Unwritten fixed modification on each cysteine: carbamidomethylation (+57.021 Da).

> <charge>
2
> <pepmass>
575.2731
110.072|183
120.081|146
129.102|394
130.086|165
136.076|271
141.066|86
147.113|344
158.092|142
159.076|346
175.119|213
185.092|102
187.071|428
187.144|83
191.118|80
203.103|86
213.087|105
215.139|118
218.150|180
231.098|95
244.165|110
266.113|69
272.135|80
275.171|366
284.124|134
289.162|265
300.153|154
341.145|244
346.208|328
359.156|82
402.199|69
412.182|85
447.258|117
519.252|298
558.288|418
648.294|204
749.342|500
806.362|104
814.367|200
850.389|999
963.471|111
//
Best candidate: DAITTETENR - firm, 99%
Chemical formula: C45H76N14O21
Error: +0.6 ppm
Explained intensity: 51%
Backbone bonds with an ion: 7 of 9
Source protein: Cyclin-K (LOC118276490, A0A2H1WZI0)
Location: 19-28
Observed mass: 1148.532 Da
Ion assignments:
  158.092 y1-NH3
  159.076 a2
  175.119 y1
  185.092 internal TT-H2O
  187.071 b2
  187.144 internal IT-CO
  203.103 internal TT
  213.087 internal TE-H2O
  215.139 internal IT
  231.098 internal TE
  272.135 y2-NH3
  289.162 y2
  300.153 b3
  519.252 y4
  648.294 y5
  749.342 y6
  850.389 y7
  963.471 y8

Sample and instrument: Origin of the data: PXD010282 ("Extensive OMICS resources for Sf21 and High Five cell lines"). Species in the dataset: Spodoptera frugiperda and Trichoplusia ni. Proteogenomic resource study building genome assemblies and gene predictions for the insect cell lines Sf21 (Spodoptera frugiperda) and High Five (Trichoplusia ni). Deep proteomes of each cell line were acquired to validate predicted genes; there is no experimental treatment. Sample details: strain: Sf21; material: cells; extract: tryptic peptides, high pH reversed-phase prefractionated; method: MaxQuant Andromeda peak list, HCD FTMS. The protease used was trypsin. Fragment peaks have been charge-reduced to 1+ wherever their charge could be determined.